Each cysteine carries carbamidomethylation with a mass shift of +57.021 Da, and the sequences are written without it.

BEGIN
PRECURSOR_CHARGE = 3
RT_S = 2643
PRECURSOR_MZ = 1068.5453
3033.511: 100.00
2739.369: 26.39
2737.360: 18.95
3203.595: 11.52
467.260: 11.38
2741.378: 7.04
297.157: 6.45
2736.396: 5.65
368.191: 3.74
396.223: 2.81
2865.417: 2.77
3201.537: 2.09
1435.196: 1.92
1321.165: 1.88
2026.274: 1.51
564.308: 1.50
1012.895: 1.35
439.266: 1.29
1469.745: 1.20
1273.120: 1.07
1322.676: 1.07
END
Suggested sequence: AVPAGAPPPTALVFASPHSGDLYPEDMVAAVR, possible
Precursor neutral mass: 3202.614 Da
Peak assignments:
3033.51 y30
2737.36 y26
3203.60 precursor
467.26 b6
297.16 int(PAGA)
396.22 b5
2865.42 y28
564.31 b7
439.27 a6

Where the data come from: The sample was taken from Caulobacter vibrioides NA1000. The protein sample was treated with trypsin for digestion. Acquisition was done on timsTOF Pro.